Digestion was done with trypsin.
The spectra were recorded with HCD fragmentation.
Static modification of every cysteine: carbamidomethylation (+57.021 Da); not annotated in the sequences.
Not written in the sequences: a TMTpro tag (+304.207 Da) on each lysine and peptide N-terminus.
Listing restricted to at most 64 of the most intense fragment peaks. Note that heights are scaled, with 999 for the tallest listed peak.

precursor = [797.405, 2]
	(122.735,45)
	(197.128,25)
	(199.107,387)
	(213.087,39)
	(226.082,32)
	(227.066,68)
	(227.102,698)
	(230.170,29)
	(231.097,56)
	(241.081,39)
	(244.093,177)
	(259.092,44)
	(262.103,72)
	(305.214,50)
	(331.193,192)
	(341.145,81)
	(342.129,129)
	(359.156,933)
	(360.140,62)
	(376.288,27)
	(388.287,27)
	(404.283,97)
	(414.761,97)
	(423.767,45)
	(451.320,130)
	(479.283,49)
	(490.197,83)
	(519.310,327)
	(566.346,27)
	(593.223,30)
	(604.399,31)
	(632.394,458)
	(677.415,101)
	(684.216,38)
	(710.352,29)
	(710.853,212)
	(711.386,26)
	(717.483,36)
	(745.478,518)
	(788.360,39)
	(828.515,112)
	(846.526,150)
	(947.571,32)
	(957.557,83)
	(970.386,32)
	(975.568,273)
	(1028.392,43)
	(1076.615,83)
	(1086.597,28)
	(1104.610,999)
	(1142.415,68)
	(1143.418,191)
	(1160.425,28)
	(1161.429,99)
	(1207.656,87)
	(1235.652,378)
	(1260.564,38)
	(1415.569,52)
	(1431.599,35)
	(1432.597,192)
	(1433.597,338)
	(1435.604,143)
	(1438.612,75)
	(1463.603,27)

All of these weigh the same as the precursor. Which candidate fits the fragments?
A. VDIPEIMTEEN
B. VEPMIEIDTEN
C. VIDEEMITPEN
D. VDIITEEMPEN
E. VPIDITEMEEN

VDIITEEMPEN (D). b and y ions matched in the spectrum: 4 for A, 2 for B, 5 for C, 11 for D and 2 for E.

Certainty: 99%
Peak annotations: y_2 (262.103); y_3 (359.156); y_4 (490.197); b_1 (404.283); b_2 (519.310); b_3 (632.394); b_4 (745.478); b_5 (846.526); b_6 (975.568); b_7 (1104.610); b_8 (1235.652); y_2-H2O (244.093); y_3-H2O (341.145); y_3-NH3 (342.129); b_5-H2O (828.515); b_6-H2O (957.557); b_7-H2O (1086.597); a_1 (376.288); a_3 (604.399); a_4 (717.483); a_6 (947.571); a_7 (1076.615); a_8 (1207.656); internal-PE-CO (199.107); internal-TE-H2O (213.087); internal-PE (227.102); internal-TE (231.097); internal-EE-H2O (241.081); internal-EE (259.092); internal-TEE (360.140); tag ion (305.214)